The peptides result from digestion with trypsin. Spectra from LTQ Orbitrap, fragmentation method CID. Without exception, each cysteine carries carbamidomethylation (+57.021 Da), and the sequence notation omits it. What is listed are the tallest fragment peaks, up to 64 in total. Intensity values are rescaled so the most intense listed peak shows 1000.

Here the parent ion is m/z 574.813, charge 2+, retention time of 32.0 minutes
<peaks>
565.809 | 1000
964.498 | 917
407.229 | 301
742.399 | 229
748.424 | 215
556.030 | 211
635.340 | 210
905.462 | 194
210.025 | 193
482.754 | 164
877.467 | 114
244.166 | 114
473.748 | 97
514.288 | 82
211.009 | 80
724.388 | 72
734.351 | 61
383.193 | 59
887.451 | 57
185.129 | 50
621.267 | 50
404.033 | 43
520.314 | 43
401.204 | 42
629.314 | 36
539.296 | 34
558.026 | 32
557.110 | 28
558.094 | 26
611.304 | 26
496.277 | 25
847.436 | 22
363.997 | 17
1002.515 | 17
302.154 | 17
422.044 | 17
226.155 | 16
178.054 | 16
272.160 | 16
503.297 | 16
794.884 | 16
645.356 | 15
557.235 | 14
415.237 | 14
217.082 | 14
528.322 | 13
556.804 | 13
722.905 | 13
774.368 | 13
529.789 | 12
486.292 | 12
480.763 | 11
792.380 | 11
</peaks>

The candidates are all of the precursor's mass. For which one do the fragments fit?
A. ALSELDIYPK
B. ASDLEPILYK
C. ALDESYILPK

ALSELDIYPK, choice A.

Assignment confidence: very strong
Fragment ions: 185.129 -> b(2), 217.082 -> int SE, 226.155 -> y(2)-H2O, 244.166 -> y(2), 272.160 -> b(3), 383.193 -> b(4)-H2O, 401.204 -> b(4), 407.229 -> y(3), 473.748 -> y(8)-H2O²⁺, 482.754 -> y(8)²⁺, 486.292 -> a(5), 496.277 -> b(5)-H2O, 514.288 -> b(5), 520.314 -> y(4), 539.296 -> y(9)²⁺, 565.809 -> parent-H2O²⁺, 611.304 -> b(6)-H2O, 629.314 -> b(6), 635.340 -> y(5), 724.388 -> b(7)-H2O, 742.399 -> b(7), 748.424 -> y(6), 877.467 -> y(7), 887.451 -> b(8)-H2O, 905.462 -> b(8), 964.498 -> y(8), 1002.515 -> b(9)